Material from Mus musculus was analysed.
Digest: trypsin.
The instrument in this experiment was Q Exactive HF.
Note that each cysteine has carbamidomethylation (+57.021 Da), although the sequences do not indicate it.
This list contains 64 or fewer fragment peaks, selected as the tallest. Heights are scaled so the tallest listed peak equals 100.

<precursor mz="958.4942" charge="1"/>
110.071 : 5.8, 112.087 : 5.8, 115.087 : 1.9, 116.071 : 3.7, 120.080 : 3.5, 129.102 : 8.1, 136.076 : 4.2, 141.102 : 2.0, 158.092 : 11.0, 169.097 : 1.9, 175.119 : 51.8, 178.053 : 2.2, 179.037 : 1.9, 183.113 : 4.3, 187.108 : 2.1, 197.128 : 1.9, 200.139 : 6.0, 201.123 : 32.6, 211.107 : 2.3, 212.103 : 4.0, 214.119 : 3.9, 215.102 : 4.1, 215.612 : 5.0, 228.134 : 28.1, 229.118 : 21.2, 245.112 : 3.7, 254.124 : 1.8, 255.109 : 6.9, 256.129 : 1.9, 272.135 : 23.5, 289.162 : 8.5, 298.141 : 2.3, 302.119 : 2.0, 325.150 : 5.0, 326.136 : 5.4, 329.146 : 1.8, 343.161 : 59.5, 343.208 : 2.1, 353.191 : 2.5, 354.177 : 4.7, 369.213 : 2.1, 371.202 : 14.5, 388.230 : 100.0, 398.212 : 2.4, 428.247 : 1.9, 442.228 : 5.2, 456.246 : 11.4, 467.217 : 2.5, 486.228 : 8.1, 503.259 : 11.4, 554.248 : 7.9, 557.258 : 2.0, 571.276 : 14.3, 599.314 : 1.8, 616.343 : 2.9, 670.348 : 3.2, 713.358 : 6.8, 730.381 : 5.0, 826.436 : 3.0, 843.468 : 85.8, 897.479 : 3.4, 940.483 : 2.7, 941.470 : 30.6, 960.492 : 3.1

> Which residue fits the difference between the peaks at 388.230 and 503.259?
Here the gap is 115.029, a match for aspartate (D) with its residue mass of 115.027.

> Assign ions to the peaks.
y1 at 175.12; y2 at 289.16; y3 at 388.23; y4 at 503.26; y5 at 616.34; y6 at 730.38; y7 at 843.47; b2 at 229.12; b3 at 343.16; b4 at 456.25; b5 at 571.28; b6 at 670.35; y4-NH3 at 486.23; y5-NH3 at 599.31; y6-NH3 at 713.36; y7-NH3 at 826.44; b5-NH3 at 554.25; a2 at 201.12; a4 at 428.25; parent-H2O at 940.48; parent-NH3 at 941.47; int(DV-CO) at 187.11; int(IN-CO) at 200.14; int(VN) at 214.12; int(DV) at 215.10; int(IN) at 228.13; int(DVN) at 329.15; int(NLDV) at 442.23; Imm-R-NH3 at 112.09

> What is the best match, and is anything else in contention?
DINLDVNR (99%)